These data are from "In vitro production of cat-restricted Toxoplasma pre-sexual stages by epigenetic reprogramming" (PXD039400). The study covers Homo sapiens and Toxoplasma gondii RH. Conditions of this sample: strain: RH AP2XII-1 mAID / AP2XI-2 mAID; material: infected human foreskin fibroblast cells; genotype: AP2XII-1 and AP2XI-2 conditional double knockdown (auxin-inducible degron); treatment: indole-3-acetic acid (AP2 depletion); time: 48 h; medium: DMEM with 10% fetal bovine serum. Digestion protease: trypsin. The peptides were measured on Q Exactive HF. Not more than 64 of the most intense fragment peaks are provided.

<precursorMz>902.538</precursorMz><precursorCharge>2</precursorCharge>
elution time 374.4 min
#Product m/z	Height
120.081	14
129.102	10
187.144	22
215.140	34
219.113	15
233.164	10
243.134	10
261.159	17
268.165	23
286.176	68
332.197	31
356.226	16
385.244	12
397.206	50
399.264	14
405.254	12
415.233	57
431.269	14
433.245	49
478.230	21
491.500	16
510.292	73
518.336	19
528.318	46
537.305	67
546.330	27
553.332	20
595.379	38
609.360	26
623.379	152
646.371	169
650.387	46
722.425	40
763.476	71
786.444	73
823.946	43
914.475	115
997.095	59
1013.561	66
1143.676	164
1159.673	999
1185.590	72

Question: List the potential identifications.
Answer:
- TLAFLVPAVELLYQVK | 99%

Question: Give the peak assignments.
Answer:
| m/z | ion |
|---|---|
| 537.305 | y4 |
| 650.387 | y5 |
| 763.476 | y6 |
| 1159.673 | y10 |
| 215.140 | b2 |
| 286.176 | b3 |
| 433.245 | b4 |
| 546.330 | b5 |
| 129.102 | y1-18 |
| 268.165 | b3-18 |
| 415.233 | b4-18 |
| 528.318 | b5-18 |
| 187.144 | a2 |
| 405.254 | a4 |
| 518.336 | a5 |
| 219.113 | int AF |
| 233.164 | int FL-28 |
| 243.134 | int EL |
| 261.159 | int FL |
| 332.197 | int LAF |
| 397.206 | int PAVE |
| 431.269 | int AFLV |
| 510.292 | int PAVEL |
| 623.379 | int PAVELL |
| 120.081 | imm F |

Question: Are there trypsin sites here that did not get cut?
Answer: No missed sites.